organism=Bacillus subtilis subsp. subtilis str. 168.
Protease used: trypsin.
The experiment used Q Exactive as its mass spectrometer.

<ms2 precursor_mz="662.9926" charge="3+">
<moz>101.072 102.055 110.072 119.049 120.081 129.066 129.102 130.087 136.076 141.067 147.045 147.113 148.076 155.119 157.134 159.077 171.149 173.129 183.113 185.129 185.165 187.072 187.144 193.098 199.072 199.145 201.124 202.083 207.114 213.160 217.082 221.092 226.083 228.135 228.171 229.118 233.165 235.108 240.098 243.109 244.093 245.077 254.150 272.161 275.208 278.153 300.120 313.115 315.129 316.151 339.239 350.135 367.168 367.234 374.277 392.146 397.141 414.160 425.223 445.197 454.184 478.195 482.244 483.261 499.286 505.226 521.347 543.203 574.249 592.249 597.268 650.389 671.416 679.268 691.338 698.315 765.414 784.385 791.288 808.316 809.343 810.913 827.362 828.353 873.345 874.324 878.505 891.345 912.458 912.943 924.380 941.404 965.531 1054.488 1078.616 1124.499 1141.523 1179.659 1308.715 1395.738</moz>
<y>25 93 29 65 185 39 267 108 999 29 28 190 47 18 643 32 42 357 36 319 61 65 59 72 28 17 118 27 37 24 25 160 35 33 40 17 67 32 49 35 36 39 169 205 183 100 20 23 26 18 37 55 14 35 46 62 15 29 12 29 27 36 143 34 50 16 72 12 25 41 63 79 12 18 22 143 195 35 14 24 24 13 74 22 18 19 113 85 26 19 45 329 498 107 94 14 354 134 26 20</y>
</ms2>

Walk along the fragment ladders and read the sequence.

The precursor ion at m/z 662.9926 carries charge 3+, so its neutral mass is 1985.956 Da.

y series read C-terminus first; origin at water plus a proton (19.018):
y1 147.113: +128.095 = K
y2 275.208: +128.095 = K
y3 374.277: +99.069 = V
y4 521.347: +147.070 = F
y5 650.389: +129.042 = E
y6 765.414: +115.025 = D
y7 878.505: +113.091 = L/I
y8 965.531: +87.026 = S
y9 1078.616: +113.085 = L/I
y10 1179.659: +101.043 = T
y11 1308.715: +129.056 = E
y12 1395.738: +87.023 = S
Spacing between the final y ion and MH+: 591.23 = a gap that this step does not resolve

b ladder from the N-terminus, baseline proton = 1.007:
b2 221.092: +220.085 = a gap consistent with G + Y
b3 350.135: +129.043 = E
b4 478.195: +128.060 = Q
b6 679.268: +201.073 = a gap consistent with N + S
b7 808.316: +129.048 = E

Joining the ladders at b 478.195 and y 1395.738: 114.04 = N

From these steps alone: [220.085 Da]EQNSETLSLDEFVKK. Each L may be isoleucine.

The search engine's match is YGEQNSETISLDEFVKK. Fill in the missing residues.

YG weighs 220.085, for the gap of 220.085.
Total: 1985.958 Da calculated, 1985.956 Da from the precursor.

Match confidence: 0.99
Peak assignments:
  101.072 imm. Q
  102.055 imm. E
  120.081 imm. F
  129.102 y1-H2O
  130.087 y1-NH3
  136.076 imm. Y
  147.113 y1
  193.098 a2
  221.092 b2
  275.208 y2
  315.129 internal GEQ
  316.151 internal SLD
  350.135 b3
  374.277 y3
  392.146 internal DEF
  478.195 b4
  505.226 internal LDEF
  521.347 y4
  650.389 y5
  679.268 b6
  765.414 y6
  791.288 b7-NH3
  808.316 b7
  810.913 y14-NH3^2
  878.505 y7
  891.345 b8-H2O
  912.458 y16^2
  965.531 y8
  1078.616 y9
  1179.659 y10
  1308.715 y11
  1395.738 y12